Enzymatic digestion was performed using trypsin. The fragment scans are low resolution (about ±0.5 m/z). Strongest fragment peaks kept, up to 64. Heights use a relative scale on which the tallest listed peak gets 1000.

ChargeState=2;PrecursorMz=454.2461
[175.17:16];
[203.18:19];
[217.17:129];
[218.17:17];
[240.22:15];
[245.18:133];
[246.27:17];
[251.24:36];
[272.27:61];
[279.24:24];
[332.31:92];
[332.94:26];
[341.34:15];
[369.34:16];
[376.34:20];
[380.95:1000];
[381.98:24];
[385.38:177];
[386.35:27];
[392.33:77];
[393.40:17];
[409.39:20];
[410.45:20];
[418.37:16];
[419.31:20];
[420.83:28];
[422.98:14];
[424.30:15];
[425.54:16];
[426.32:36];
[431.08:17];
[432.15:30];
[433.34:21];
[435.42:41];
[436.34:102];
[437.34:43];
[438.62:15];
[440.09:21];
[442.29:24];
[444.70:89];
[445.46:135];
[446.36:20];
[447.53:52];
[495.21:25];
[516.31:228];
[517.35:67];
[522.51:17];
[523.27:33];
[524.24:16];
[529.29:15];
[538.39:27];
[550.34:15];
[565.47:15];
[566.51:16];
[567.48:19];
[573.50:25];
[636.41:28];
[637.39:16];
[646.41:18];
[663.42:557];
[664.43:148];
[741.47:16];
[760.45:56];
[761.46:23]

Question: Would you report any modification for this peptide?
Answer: Negative.

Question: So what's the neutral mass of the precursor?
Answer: 906.478 Da, obtained as 2 × (m/z − 1.00728).

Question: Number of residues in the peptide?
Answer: 7 residues in total.

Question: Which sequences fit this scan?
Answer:
* FPFMLPR (0.99)

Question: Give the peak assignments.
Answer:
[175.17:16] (none);
[203.18:19] (none);
[217.17:129] (a2);
[218.17:17] (none);
[240.22:15] (none);
[245.18:133] (b2);
[246.27:17] (none);
[251.24:36] (none);
[272.27:61] (y2);
[279.24:24] (none);
[332.31:92] (y5²⁺);
[332.94:26] (none);
[341.34:15] (none);
[369.34:16] (none);
[376.34:20] (none);
[380.95:1000] (y6²⁺);
[381.98:24] (none);
[385.38:177] (y3);
[386.35:27] (y3 M+1);
[392.33:77] (b3);
[393.40:17] (b3 M+1);
[409.39:20] (none);
[410.45:20] (none);
[418.37:16] (none);
[419.31:20] (none);
[420.83:28] (none);
[422.98:14] (none);
[424.30:15] (none);
[425.54:16] (none);
[426.32:36] (none);
[431.08:17] (none);
[432.15:30] (none);
[433.34:21] (none);
[435.42:41] (none);
[436.34:102] (none);
[437.34:43] (none);
[438.62:15] (none);
[440.09:21] (none);
[442.29:24] (none);
[444.70:89] (none);
[445.46:135] (prec-H2O²⁺);
[446.36:20] (none);
[447.53:52] (none);
[495.21:25] (none);
[516.31:228] (y4);
[517.35:67] (y4 M+1);
[522.51:17] (none);
[523.27:33] (b4);
[524.24:16] (none);
[529.29:15] (none);
[538.39:27] (none);
[550.34:15] (none);
[565.47:15] (none);
[566.51:16] (none);
[567.48:19] (none);
[573.50:25] (none);
[636.41:28] (b5);
[637.39:16] (none);
[646.41:18] (none);
[663.42:557] (y5);
[664.43:148] (y5 M+1);
[741.47:16] (none);
[760.45:56] (y6);
[761.46:23] (y6 M+1)

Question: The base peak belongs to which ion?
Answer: Assignment for m/z 380.95: y6²⁺, i.e. the last 6 residues (PFMLPR), charge 2+.

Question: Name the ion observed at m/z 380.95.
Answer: It is y6²⁺ at m/z 380.95: the last 6 residues (PFMLPR), charge 2+.